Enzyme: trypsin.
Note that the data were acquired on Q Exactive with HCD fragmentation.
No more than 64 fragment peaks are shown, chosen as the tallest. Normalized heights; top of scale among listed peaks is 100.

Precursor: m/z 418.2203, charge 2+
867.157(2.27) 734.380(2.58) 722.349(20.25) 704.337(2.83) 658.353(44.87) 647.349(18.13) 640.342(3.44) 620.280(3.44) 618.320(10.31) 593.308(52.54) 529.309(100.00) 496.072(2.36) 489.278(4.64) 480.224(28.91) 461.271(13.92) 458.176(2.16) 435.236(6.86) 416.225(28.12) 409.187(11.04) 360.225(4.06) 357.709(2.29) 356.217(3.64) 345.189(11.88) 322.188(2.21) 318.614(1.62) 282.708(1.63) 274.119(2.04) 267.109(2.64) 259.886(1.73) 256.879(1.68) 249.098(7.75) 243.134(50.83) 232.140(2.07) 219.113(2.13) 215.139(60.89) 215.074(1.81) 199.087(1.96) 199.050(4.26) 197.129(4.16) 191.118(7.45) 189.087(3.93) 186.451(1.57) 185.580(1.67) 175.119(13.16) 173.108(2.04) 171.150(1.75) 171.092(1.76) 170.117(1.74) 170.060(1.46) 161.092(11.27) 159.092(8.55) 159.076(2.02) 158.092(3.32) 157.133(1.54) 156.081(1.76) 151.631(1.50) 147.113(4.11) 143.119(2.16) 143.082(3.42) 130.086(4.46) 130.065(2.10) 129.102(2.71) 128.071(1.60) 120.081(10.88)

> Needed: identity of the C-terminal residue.
Arginine, i.e. R.

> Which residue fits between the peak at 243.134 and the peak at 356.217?
gap=113.083; residue=leucine or isoleucine (L/I); residue mass=113.084

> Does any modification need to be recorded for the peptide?
Yes. Present: oxidation on M6.

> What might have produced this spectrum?
- IELASM[Oxidation]R: 0.99

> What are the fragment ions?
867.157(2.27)[unassigned] 734.380(2.58)[unassigned] 722.349(20.25)[y6] 704.337(2.83)[y6-H2O] 658.353(44.87)[y6-CH4SO] 647.349(18.13)[unassigned] 640.342(3.44)[unassigned] 620.280(3.44)[unassigned] 618.320(10.31)[unassigned] 593.308(52.54)[y5] 529.309(100.00)[y5-CH4SO] 496.072(2.36)[unassigned] 489.278(4.64)[unassigned] 480.224(28.91)[y4] 461.271(13.92)[unassigned] 458.176(2.16)[unassigned] 435.236(6.86)[unassigned] 416.225(28.12)[y4-CH4SO] 409.187(11.04)[y3] 360.225(4.06)[unassigned] 357.709(2.29)[unassigned] 356.217(3.64)[b3] 345.189(11.88)[y3-CH4SO] 322.188(2.21)[unassigned] 318.614(1.62)[unassigned] 282.708(1.63)[unassigned] 274.119(2.04)[unassigned] 267.109(2.64)[unassigned] 259.886(1.73)[unassigned] 256.879(1.68)[unassigned] 249.098(7.75)[unassigned] 243.134(50.83)[b2] 232.140(2.07)[unassigned] 219.113(2.13)[unassigned] 215.139(60.89)[a2] 215.074(1.81)[unassigned] 199.087(1.96)[unassigned] 199.050(4.26)[unassigned] 197.129(4.16)[unassigned] 191.118(7.45)[unassigned] 189.087(3.93)[unassigned] 186.451(1.57)[unassigned] 185.580(1.67)[unassigned] 175.119(13.16)[y1] 173.108(2.04)[unassigned] 171.150(1.75)[unassigned] 171.092(1.76)[unassigned] 170.117(1.74)[unassigned] 170.060(1.46)[unassigned] 161.092(11.27)[unassigned] 159.092(8.55)[unassigned] 159.076(2.02)[unassigned] 158.092(3.32)[y1-NH3] 157.133(1.54)[unassigned] 156.081(1.76)[unassigned] 151.631(1.50)[unassigned] 147.113(4.11)[unassigned] 143.119(2.16)[unassigned] 143.082(3.42)[unassigned] 130.086(4.46)[unassigned] 130.065(2.10)[unassigned] 129.102(2.71)[unassigned] 128.071(1.60)[unassigned] 120.081(10.88)[unassigned]

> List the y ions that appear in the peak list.
y1, y3, y4, y5 and y6.

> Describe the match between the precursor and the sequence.
Theory gives m/z 418.2207; the error is then -1.1 ppm.

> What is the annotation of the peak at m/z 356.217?
The signal at m/z 356.217 is annotated b3: the first 3 residues (IEL), charge 1+.

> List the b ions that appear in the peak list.
b2 and b3.